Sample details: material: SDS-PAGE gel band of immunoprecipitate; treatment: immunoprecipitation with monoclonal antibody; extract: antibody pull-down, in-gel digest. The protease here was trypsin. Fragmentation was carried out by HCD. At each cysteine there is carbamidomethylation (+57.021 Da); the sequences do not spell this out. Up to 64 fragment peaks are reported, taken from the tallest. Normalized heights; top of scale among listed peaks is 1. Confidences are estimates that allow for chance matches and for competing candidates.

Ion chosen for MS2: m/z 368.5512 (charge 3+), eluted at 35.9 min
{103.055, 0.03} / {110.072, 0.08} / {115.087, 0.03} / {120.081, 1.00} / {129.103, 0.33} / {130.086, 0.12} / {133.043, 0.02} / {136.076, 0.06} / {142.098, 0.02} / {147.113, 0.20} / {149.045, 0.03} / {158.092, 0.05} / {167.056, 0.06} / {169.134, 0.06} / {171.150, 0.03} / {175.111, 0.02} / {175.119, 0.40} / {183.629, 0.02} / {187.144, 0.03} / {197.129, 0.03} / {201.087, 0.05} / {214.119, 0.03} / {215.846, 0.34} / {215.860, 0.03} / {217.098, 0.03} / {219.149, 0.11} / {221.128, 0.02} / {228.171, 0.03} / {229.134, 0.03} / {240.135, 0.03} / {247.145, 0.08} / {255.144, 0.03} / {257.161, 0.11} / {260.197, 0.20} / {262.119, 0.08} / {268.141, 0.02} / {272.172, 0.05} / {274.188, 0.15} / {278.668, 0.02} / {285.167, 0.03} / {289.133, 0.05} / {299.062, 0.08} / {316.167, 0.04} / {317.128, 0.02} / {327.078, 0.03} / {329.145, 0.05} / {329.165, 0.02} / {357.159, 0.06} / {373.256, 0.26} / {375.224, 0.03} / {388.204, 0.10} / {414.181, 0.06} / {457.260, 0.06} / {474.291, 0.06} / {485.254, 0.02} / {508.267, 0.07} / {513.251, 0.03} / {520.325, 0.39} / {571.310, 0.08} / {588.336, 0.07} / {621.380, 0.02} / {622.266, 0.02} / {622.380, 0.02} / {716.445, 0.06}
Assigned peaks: y1 175.119, y2 274.188, y3 373.256, y4 520.325, y6 716.445, b2 228.171, b3 388.204, b4 485.254, y1-NH3 158.092, y2-NH3 257.161, a4 457.260, PV-CO internal 169.134, PV internal 197.129, VF-CO internal 219.149, VF internal 247.145, KC internal 289.133, CPV internal 357.159, immonium F 120.081, immonium C(cam) 133.043
Hits: {"VKCPVFVVR": "high, 99%"}
Mods: only the fixed ones
Backbone bonds with an ion: 7 of 8
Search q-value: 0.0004